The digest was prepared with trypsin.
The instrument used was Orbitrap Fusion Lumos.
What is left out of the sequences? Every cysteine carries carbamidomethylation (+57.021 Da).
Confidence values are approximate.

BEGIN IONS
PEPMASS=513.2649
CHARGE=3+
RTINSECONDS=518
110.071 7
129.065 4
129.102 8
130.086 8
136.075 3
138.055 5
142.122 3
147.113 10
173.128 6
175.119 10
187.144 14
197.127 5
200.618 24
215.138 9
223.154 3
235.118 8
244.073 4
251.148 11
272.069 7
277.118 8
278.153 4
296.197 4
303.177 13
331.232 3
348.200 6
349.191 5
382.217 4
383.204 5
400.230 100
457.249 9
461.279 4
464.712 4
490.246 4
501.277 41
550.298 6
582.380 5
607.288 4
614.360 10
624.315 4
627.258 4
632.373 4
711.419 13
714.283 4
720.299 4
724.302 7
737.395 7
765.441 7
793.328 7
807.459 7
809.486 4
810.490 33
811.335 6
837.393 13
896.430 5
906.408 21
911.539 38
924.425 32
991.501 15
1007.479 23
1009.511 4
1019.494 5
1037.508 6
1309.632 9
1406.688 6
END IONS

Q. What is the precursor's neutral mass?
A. The m/z less the proton mass (1.00728), all multiplied by 3, is 1536.773 Da.

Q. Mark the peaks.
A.
y1 +R	175.119
y3 +AG	303.177
y4 +P	400.230
y4 2+	200.618
y5 +T	501.277
y6 +L	614.360
b3 +IPH	348.200
b7	837.393
b8 +S	924.425
b9 +L	1037.508
y4-H2O	382.217
y4-NH3	383.204
y12-H2O	1309.632
y13-H2O	1406.688
b8-H2O	906.408
b9-H2O	1019.494
a8	896.430
a9	1009.511
internal-AG	129.065
internal-LT-CO	187.144
internal-LT-H2O	197.127
internal-LT	215.138
internal-HL-CO	223.154
internal-PH	235.118
internal-HL	251.148
internal-PHLTCD	724.302
Imm-H	110.071

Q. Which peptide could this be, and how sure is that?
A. IPHLTCDSLTPAGR [99%]

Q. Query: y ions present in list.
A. y1, y3, y4, y5 and y6.

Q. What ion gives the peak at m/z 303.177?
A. m/z 303.177 represents y3, namely the last 3 residues (AGR), charge 1+.